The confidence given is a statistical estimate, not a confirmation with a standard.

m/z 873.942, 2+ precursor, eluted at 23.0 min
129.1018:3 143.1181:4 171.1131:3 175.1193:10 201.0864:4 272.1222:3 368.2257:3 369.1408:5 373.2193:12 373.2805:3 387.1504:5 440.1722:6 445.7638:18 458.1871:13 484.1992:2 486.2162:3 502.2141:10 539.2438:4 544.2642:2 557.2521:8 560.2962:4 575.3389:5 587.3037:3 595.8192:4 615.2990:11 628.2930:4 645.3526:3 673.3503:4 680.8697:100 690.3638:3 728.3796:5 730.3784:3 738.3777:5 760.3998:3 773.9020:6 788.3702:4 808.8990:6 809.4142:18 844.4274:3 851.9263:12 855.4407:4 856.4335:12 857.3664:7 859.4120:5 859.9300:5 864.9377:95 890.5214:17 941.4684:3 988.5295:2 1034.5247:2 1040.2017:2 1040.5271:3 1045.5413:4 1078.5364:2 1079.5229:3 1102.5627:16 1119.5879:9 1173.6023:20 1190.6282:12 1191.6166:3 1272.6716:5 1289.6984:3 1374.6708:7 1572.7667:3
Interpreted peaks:
* 143.1181 = internal-AV-CO
* 171.1131 = internal-AV
* 175.1193 = y1
* 201.0864 = b2
* 272.1222 = b3
* 369.1408 = b4-H2O
* 373.2193 = y3
* 387.1504 = b4
* 440.1722 = b5-H2O
* 458.1871 = b5
* 539.2438 = b6-H2O
* 557.2521 = b6
* 560.2962 = y10²⁺
* 587.3037 = y11-NH3²⁺
* 595.8192 = y11²⁺
* 628.2930 = b7
* 645.3526 = y12²⁺
* 680.8697 = y13²⁺
* 738.3777 = y14²⁺
* 760.3998 = y6-NH3
* 773.9020 = y15²⁺
* 809.4142 = y16²⁺
* 857.3664 = b10
* 864.9377 = precursor-H2O²⁺
* 890.5214 = y7
* 988.5295 = y8-NH3
* 1045.5413 = y9-NH3
* 1102.5627 = y10-NH3
* 1119.5879 = y10
* 1173.6023 = y11-NH3
* 1190.6282 = y11
* 1272.6716 = y12-NH3
* 1289.6984 = y12
* 1374.6708 = b14
* 1572.7667 = b16
Best candidate: EAADAVAGGDITFRPTR, very high
Mods: none | Chemical formula: C74H119N23O26 | Intensity explained: 75% | Backbone bonds with an ion: 10 of 16 | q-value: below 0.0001 | Taxon: Akkermansia muciniphila | Neutral mass: 1745.869 Da | Order not shown by the fragments: G8-D10, I11-R14, P15-T16

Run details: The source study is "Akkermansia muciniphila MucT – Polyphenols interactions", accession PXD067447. Sampled organism(s): Akkermansia muciniphila ATCC BAA-835. Conditions of this sample: strain: MucT (ATCC BAA-835); material: cells; medium: basal medium; treatment: vehicle control; time: 12 h. Protease used: trypsin. The measurements used Orbitrap Exploris 480 as the mass spectrometer and HCD for fragmentation.